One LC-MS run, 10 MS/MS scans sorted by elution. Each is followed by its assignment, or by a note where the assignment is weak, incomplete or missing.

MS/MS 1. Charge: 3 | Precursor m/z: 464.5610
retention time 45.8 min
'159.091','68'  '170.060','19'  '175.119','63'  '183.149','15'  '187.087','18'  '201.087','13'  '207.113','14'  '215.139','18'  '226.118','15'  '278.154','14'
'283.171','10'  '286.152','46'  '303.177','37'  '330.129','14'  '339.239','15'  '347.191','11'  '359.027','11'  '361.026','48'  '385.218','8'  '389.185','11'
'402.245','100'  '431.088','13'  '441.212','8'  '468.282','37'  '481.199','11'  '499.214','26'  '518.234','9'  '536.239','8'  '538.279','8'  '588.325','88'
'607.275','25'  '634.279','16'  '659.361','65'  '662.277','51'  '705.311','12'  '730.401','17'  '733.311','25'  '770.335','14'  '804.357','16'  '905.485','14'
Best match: KED[-18.0106]GSYAAWVQR
ID confidence: about even, 60%
Lower-ranked matches: KE[-18.0106]DGSYAAWVQR - less likely, 15%; KEDGS[-18.0106]YAAWVQR - less likely, 10%
The doubt is over which residue is modified.
Fragment assignments for the first candidate: 159.091 immonium W, 175.119 y1, 286.152 y2-NH3, 303.177 y2, 385.218 y3-NH3, 402.245 y3, 481.199 b5-H2O, 499.214 b5, 588.325 y4, 634.279 a6, 659.361 y5, 662.277 b6, 730.401 y6, 733.311 b7, 804.357 b8

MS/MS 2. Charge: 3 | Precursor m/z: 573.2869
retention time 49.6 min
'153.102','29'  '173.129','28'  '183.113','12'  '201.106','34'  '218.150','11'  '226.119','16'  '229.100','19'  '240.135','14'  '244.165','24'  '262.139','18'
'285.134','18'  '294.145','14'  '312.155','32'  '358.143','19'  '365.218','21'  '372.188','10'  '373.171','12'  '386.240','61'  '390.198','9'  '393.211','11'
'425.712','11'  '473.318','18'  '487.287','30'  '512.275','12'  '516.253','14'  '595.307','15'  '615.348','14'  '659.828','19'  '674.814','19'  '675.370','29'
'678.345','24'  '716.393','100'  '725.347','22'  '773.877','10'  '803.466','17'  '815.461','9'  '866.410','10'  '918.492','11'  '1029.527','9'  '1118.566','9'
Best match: GLPMEAAEDKSVVQDK as its M+1 isotope
ID confidence: almost certain, 99%
Modifications: none
Fragment assignments: 153.102 b2-H2O, 262.139 y2, 358.143 internal PME, 372.188 y3-H2O, 373.171 y3-NH3, 390.198 y3, 516.253 y14+++, 595.307 y11++, 659.828 y12++, 675.370 y6, 725.347 y13++, 773.877 y14++, 803.466 y7, 918.492 y8, 1029.527 y9-H2O, 1118.566 y10

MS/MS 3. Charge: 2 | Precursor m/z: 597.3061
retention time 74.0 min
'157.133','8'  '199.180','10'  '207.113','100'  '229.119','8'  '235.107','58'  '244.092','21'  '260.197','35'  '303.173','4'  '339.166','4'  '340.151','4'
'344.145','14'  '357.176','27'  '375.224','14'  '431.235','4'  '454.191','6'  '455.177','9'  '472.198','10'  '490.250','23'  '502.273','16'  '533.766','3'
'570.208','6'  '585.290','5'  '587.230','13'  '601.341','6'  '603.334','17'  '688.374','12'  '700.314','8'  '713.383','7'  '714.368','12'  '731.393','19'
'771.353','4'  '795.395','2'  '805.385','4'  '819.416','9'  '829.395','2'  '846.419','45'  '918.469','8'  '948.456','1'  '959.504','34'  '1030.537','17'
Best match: YALN[+0.9840]QIDDIK
ID confidence: almost certain, 99%
Modifications: deamidation on N4
Fragment assignments: 207.113 a2, 229.119 internal LN[+0.9840], 235.107 b2, 244.092 internal N[+0.9840]Q, 260.197 y2, 344.145 internal IDD, 357.176 internal LN[+0.9840]Q, 375.224 y3, 490.250 y4, 603.334 y5, 713.383 y6-H2O, 714.368 y6-NH3, 731.393 y6, 829.395 y7-NH3, 846.419 y7, 959.504 y8, 1030.537 y9

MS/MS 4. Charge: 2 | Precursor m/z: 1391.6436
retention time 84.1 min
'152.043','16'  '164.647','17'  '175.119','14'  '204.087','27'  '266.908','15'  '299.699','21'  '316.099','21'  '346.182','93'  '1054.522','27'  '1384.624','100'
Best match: ATQSDLIENTWHGWSHASNAIDGNR as its M+2 isotope
ID confidence: about even, 55%
Lower-ranked matches: another sequence or form - about even, 45%
Fragment assignments: 175.119 y1, 346.182 y3, 1054.522 y10, 1384.624 y13

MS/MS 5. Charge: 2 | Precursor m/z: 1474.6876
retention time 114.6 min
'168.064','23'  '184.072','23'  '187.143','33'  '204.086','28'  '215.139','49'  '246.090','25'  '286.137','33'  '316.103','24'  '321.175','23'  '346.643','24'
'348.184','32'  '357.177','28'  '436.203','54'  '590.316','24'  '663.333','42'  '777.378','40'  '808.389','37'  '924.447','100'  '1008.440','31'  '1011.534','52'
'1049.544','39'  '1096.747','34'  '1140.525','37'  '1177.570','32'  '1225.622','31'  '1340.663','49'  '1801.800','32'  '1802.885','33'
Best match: DGLATSGTTTLQGPFTMENTFNGGIDSSK as its M+1 isotope
ID confidence: highly likely, 90%
Modifications: none
Fragment assignments: 286.137 b3, 321.175 y3, 357.177 b4, 436.203 y4, 663.333 y7, 777.378 y8, 924.447 y9, 1801.800 y17

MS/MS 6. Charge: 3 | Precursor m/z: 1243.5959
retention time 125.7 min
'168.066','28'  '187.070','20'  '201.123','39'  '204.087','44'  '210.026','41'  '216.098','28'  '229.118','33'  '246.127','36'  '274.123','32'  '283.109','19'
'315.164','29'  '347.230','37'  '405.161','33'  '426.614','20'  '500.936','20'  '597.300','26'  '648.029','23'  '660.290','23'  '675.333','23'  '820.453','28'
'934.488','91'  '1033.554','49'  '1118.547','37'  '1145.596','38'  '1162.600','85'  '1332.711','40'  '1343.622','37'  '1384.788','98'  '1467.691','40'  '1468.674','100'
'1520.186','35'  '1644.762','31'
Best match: VESQADDATNQAYSLLTGSLN[+0.9840]TDGLEVNSEGSLTVK as its M+1 isotope
ID confidence: less likely, 20%
Lower-ranked matches: VESQADDATN[+0.9840]QAYSLLTGSLNTDGLEVNSEGSLTVK as its M+1 isotope - less likely, 20%; VESQADDATNQAYSLLTGSLNTDGLEVNSEGSLTVK as its M+2 isotope - less likely, 10%; another sequence or form - about even, 50%
Either deamidation, or the instrument picked a heavier isotope.
Fragment assignments for the first candidate: 201.123 a2, 229.118 b2, 347.230 y3, 820.453 y8, 934.488 y9, 1033.554 y10, 1162.600 y11, 1332.711 y13

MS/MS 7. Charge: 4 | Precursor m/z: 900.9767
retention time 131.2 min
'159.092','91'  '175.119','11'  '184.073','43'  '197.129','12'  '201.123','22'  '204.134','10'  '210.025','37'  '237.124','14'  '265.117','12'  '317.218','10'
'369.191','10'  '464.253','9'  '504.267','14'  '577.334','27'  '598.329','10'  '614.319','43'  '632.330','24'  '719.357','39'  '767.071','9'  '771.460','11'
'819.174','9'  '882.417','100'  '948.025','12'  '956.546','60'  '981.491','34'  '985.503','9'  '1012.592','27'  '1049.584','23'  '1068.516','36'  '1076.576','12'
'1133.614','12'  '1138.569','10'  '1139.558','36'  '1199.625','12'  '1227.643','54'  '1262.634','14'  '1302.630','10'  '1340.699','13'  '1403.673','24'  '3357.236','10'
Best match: KLDSITLQINSLKTEVQWVTYASVYSQDELK as its M+1 isotope
ID confidence: highly likely, 90%
Modifications: none
Fragment assignments: 159.092 immonium W, 201.123 internal SI, 237.124 internal TY-CO, 265.117 internal TY, 504.267 y4, 598.329 b11-H2O++, 614.319 y5-H2O, 632.330 y5, 719.357 y6, 771.460 b7, 882.417 y7, 948.025 b17-NH3++, 956.546 b17++, 981.491 y8, 1012.592 b9, 1049.584 b18++, 1068.516 y9, 1139.558 y10, 1302.630 y11, 1403.673 y12

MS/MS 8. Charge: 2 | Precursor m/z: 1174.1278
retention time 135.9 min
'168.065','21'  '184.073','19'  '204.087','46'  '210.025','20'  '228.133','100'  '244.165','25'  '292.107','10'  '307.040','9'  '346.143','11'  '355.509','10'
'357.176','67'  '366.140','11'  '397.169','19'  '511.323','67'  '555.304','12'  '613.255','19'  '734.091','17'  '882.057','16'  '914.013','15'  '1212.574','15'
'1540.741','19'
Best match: NLEIPTM[+15.9949]ISTTGFGIMLPGLPK as its M+1 isotope
ID confidence: less likely, 30%
Lower-ranked matches: NLEIPTMISTTGFGIM[+15.9949]LPGLPK as its M+1 isotope - less likely, 30%; another sequence or form - about even, 40%
The doubt is over which residue is modified.
Fragment assignments for the first candidate: 228.133 b2, 244.165 y2, 346.143 internal PTM[+15.9949], 357.176 b3, 511.323 y5

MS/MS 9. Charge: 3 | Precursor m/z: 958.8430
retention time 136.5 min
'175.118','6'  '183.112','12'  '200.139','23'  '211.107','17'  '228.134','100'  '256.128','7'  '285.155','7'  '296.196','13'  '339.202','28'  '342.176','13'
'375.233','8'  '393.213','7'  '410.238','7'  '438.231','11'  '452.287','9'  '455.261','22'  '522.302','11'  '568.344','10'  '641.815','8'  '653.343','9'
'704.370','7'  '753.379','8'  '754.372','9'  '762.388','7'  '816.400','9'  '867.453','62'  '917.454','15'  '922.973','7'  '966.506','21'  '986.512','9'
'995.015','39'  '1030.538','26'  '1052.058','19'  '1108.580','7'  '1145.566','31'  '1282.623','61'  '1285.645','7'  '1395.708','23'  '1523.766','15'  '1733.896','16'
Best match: LMPLNFKEKPELSRVTIN[+0.9840]DWISNK as its M+1 isotope
ID confidence: less likely, 30%
Lower-ranked matches: LMPLN[+0.9840]FKEKPELSRVTINDWISNK as its M+1 isotope - less likely, 20%; another sequence or form - about even, 50%
Fragment assignments for the first candidate: 455.261 b4, 762.388 y6

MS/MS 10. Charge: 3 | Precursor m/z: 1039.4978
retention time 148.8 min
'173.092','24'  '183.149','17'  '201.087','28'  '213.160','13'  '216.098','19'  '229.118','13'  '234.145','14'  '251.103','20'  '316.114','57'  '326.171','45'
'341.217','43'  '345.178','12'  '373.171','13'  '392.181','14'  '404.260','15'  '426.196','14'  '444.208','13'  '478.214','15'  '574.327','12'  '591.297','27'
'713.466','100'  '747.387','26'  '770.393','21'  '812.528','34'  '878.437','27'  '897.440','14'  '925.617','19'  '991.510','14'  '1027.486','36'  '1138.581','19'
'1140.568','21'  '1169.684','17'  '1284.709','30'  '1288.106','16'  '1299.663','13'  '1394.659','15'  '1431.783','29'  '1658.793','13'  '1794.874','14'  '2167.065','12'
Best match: AGSLDVSGEQVMFHQEYVFLMGVLDESK as its M+1 isotope
ID confidence: highly likely, 85%
Lower-ranked matches: another sequence or form - less likely, 15%
Modifications: none
Fragment assignments: 173.092 y3-H2O++, 216.098 b3, 234.145 y2, 345.178 y3-H2O, 373.171 internal GSLD, 392.181 internal EYV, 426.196 b5-H2O, 444.208 b5, 478.214 y4, 591.297 y5, 747.387 y7, 878.437 y8, 991.510 y9, 1138.581 y10, 1794.874 y15

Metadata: Sample from Salmo salar. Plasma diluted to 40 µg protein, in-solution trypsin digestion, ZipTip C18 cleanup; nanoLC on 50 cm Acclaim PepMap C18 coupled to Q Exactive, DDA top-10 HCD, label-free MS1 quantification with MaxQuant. Sample conditions: material: blood plasma. Protease for the digest: trypsin. Mass spectrometer: Q Exactive.